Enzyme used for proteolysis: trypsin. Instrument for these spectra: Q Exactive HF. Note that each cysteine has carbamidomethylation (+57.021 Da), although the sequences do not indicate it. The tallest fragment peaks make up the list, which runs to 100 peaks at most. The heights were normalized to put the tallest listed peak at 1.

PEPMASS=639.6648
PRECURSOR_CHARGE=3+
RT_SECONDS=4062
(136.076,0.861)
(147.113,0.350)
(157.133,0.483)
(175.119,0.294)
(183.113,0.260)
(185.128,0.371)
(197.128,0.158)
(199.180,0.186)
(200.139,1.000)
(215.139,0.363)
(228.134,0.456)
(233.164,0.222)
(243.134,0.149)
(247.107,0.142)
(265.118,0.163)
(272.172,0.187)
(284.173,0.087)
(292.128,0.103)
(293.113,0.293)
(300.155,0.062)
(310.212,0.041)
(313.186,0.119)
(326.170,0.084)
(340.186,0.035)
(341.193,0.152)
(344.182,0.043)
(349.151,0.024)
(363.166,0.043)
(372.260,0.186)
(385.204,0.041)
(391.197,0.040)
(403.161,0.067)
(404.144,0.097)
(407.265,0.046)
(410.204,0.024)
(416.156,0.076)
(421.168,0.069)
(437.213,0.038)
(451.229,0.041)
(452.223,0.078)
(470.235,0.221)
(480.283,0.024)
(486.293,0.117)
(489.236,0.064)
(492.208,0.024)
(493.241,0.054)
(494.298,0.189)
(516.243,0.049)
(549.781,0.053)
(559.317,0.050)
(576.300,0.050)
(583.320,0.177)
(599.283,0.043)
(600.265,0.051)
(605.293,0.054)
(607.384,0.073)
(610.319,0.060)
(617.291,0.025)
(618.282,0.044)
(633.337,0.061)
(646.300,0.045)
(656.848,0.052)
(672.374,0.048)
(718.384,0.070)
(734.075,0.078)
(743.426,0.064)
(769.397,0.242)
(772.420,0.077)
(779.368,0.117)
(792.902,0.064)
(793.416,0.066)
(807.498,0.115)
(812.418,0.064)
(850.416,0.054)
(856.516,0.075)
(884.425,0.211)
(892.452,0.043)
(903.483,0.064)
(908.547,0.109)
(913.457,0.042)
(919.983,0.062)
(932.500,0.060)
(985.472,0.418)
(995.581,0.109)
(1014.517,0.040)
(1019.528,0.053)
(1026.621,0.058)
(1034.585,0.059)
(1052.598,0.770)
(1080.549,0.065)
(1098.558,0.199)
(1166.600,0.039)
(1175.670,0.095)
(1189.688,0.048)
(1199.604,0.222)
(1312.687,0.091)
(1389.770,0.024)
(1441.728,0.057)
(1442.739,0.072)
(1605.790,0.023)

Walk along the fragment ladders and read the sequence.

Charge 3+ and m/z 639.6648 put the neutral mass of the precursor at 1915.973 Da.

y ions in order from the C-terminus, measured from water plus a proton (19.018):
y1 147.113: +128.095 = K
y2 284.173: +137.060 = H
y3 341.193: +57.020 = G
y4 470.235: +129.042 = E
y5 583.320: +113.085 = L/I
y6 769.397: +186.077 = W
y7 884.425: +115.028 = D
y8 985.472: +101.047 = T
y9 1098.558: +113.086 = L/I
y10 1199.604: +101.046 = T
y11 1312.687: +113.083 = L/I
y12 1441.728: +129.041 = E
Delta (MH+ - last y): 475.25 = a gap, not read here

Reading the b ions from the N-terminus, with a proton (1.007) as the start:
b2 185.128: +184.121 = a gap (could be A + L/I, in either order)
b3 313.186: +128.058 = Q
b5 605.293: +292.107 = a gap (could be E + Y, in either order)
b(n) 932.500: +327.207 = a gap, not read here

The complement of y 1441.728 lies 163.07 from b 313.186: Y

The steps fix [184.121 Da]QYELTLTDWLEGHK, where a mass stands for residues that they leave open. L = Leu or Ile.

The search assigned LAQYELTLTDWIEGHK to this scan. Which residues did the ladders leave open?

Gap 184.121 -> LA (184.121)
Its calculated mass is 1915.968 Da, and the precursor gives 1915.973.

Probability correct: 99%
Peak annotations: 136.076 is Y immonium | 157.133 is a2 | 985.472 is y8 | 185.128 is b2 | 147.113 is y1 | 769.397 is y6 | 1199.604 is y10 | 470.235 is y4 | 884.425 is y7 | 1098.558 is y9 | 583.320 is y5 | 341.193 is y3 | 313.186 is b3 | 1312.687 is y11 | 284.173 is y2 | 326.170 is int(ELT-H2O) | 452.223 is y4-H2O | 1442.739 is y12 M+1 | 403.161 is int(TDW) | 1080.549 is y9-H2O | 300.155 is int(IEG) | 932.500 is b8 | 1441.728 is y12 | 493.241 is y8++ | 605.293 is b5 | 549.781 is y9++ | 656.848 is y11++ | 516.243 is int(LTDW) | 363.166 is int(AQY) | 344.182 is int(ELT) | 385.204 is y6++ | 437.213 is int(IEGH) | 492.208 is int(AQYE)